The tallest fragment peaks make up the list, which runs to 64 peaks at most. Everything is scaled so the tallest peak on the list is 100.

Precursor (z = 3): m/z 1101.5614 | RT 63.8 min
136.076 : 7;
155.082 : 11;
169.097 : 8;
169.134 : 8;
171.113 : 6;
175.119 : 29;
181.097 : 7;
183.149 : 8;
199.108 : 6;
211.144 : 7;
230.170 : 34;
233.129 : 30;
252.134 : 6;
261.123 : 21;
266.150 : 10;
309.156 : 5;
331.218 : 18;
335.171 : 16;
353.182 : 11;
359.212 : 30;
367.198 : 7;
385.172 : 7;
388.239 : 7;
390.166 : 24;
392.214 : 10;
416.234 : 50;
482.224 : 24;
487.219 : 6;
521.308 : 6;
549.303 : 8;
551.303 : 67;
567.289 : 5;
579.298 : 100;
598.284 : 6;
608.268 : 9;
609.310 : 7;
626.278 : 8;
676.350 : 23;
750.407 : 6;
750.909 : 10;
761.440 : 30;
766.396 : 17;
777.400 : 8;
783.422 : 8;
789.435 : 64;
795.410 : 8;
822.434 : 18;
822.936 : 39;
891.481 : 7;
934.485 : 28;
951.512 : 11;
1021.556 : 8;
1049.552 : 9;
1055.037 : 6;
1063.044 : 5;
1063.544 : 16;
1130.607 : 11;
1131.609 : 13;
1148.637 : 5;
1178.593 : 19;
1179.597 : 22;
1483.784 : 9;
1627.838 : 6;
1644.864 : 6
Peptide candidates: {"(+229.16)-EGYPLPYEPPATDGSPGPTPVPAPGPGSGRR": "90%"}
PTMs: a TMT 6/10/11-plex tag on the N-terminus
Chemical formula: C145[13C]4H225N38[15N]O46
Calculated mass: 3301.6570 Da
Intensity explained: 85%
Bond coverage: 14 of 30
Protein: Disks large-associated protein 3 (Dlgap3, Q6PFD5)
Protein positions: 739-769
Protein's organism: Mus musculus
Neutral mass: 3301.662 Da
Stretches of unproven order: P6-Y7, P9-D13, G14-S15, P16-V21, P22-A23, P24-S28
Identified fragments:
m/z 175.119: y1
m/z 331.218: y2
m/z 388.239: y3
m/z 783.422: y8
m/z 392.214: y8++
m/z 951.512: y10
m/z 750.407: y16++
m/z 822.434: y18++
m/z 1063.044: y23++
m/z 359.212: b1
m/z 416.234: b2
m/z 579.298: b3
m/z 676.350: b4
m/z 789.435: b5
m/z 1049.552: b7
m/z 1178.593: b8
m/z 335.171: y7-NH3++
m/z 766.396: y8-NH3
m/z 934.485: y10-NH3
m/z 1130.607: y12-NH3
m/z 551.303: a3
m/z 761.440: a5
m/z 1021.556: a7
m/z 155.082: int PG
m/z 169.097: int PA
m/z 171.113: int PT-CO
m/z 181.097: int PT-H2O
m/z 183.149: int PL-CO
m/z 199.108: int PT
m/z 211.144: int PL
m/z 233.129: int YP-CO
m/z 252.134: int PGP
m/z 261.123: int YP
m/z 266.150: int PPA
m/z 309.156: int PGPG
m/z 353.182: int PGPT
m/z 367.198: int PPAT
m/z 385.172: int PATD
m/z 390.166: int PYE
m/z 482.224: int PPATD
m/z 487.219: int PYEP
m/z 549.303: int PGPTPV
m/z 136.076: imm. Y
m/z 230.170: intact tag
m/z 750.909: y16++ isotope
m/z 1131.609: y12-NH3 isotope
m/z 1179.597: b8 isotope

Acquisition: Sample source (organism): Mus musculus. Recorded for this sample: run type: fraction series; material: hippocampus; time: 12 months of age; extract: RIPA-insoluble fraction (8 M urea, 2% SDS); tmt mix: wild type and N40K transgenic; fraction: 32. The peptides result from digestion with trypsin. The mass spectrometer used was Q Exactive HF, with HCD as the fragmentation method.